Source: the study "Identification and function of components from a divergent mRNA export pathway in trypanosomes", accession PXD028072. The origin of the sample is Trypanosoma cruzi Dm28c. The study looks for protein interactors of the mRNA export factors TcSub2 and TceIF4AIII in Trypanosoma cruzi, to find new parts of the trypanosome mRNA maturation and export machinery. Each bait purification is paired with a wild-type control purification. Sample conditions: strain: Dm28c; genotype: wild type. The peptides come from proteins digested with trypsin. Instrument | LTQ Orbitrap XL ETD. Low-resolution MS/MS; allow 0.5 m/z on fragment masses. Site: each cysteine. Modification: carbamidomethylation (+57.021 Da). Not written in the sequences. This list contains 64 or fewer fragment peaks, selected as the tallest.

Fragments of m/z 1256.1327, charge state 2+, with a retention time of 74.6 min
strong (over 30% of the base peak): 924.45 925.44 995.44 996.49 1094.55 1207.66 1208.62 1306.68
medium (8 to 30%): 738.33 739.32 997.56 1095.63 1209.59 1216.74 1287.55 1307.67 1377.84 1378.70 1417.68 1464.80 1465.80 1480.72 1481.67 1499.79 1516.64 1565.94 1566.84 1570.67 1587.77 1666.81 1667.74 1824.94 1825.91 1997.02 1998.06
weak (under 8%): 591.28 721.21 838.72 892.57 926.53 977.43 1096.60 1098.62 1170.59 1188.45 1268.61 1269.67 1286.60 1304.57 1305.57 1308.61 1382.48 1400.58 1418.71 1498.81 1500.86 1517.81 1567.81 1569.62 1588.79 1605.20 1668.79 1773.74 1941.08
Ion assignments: 591.28 y5; 738.33 y6; 924.45 y8; 995.44 y9; 1094.55 y10; 1207.66 y11; 1306.68 y12; 1377.84 y13; 1464.80 y14; 1565.94 y15; 1666.81 y16; 1824.94 y18; 1997.02 y20; 1304.57 b14; 1417.68 b15; 1516.64 b16; 1587.77 b17; 1773.74 b19; 977.43 y9-H2O; 1188.45 b13-NH3; 1286.60 b14-H2O; 1287.55 b14-NH3; 1400.58 b15-NH3; 1498.81 b16-H2O; 1499.79 b16-NH3; 1569.62 b17-H2O; 1570.67 b17-NH3; 739.32 y6 isotope; 925.44 y8 isotope; 996.49 y9 isotope; 1095.63 y10 isotope; 1208.62 y11 isotope; 1307.67 y12 isotope; 1378.70 y13 isotope; 1418.71 b15 isotope; 1465.80 y14 isotope; 1500.86 b16-NH3 isotope; 1517.81 b16 isotope; 1566.84 y15 isotope; 1588.79 b17 isotope; 1667.74 y16 isotope; 1825.91 y18 isotope; 1998.06 y20 isotope
Suggested sequence: TNDLAGDGTTTSAVLVASVFSESLR (prob. 0.99)
Theoretical neutral mass: 2510.2500 Da
Error: +0.3 ppm
Backbone bonds with an ion: 13 of 24
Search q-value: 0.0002
Order taken from the database: T1-A5, G6-D7, G8-T9, S18-V19, S21-R25